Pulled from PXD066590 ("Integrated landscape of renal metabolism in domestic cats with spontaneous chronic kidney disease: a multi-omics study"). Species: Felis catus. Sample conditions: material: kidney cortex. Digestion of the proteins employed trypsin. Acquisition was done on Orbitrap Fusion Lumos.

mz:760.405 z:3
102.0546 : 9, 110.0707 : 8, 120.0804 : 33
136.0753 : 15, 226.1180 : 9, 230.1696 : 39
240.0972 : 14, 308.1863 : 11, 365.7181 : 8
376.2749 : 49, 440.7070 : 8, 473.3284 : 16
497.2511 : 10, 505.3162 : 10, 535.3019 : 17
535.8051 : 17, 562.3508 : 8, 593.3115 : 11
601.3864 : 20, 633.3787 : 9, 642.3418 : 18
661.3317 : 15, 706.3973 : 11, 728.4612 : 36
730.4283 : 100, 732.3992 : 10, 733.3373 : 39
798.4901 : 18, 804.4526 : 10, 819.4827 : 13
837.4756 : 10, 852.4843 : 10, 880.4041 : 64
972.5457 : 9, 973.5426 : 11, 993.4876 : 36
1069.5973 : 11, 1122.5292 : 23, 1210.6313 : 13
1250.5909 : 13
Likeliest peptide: (tmt)-DC(cam)VEFIEQLSVPQEK(tmt) (prob. 0.99)
Share of listed intensity explained: 57%; Backbone bonds with an ion: 9 of 14; Protein: TBC1 domain family member 23 (TBC1D23, A0ABI7X8V8); Location: 85-99; Protein's organism: Felis catus; Observed mass: 2278.193 Da
Peak assignments:
102.0546 : 9 (imm E), 110.0707 : 8 (n/a), 120.0804 : 33 (imm F)
136.0753 : 15 (n/a), 226.1180 : 9 (PQ internal), 230.1696 : 39 (whole tag)
240.0972 : 14 (n/a), 308.1863 : 11 (y3-18(2+)), 365.7181 : 8 (y4(2+))
376.2749 : 49 (y1), 440.7070 : 8 (n/a), 473.3284 : 16 (n/a)
497.2511 : 10 (n/a), 505.3162 : 10 (y2), 535.3019 : 17 (n/a)
535.8051 : 17 (n/a), 562.3508 : 8 (n/a), 593.3115 : 11 (n/a)
601.3864 : 20 (n/a), 633.3787 : 9 (y3), 642.3418 : 18 (n/a)
661.3317 : 15 (n/a), 706.3973 : 11 (n/a), 728.4612 : 36 (n/a)
730.4283 : 100 (y4), 732.3992 : 10 (n/a), 733.3373 : 39 (b4)
798.4901 : 18 (n/a), 804.4526 : 10 (n/a), 819.4827 : 13 (n/a)
837.4756 : 10 (n/a), 852.4843 : 10 (n/a), 880.4041 : 64 (b5)
972.5457 : 9 (n/a), 973.5426 : 11 (n/a), 993.4876 : 36 (b6)
1069.5973 : 11 (n/a), 1122.5292 : 23 (b7), 1210.6313 : 13 (n/a)
1250.5909 : 13 (b8)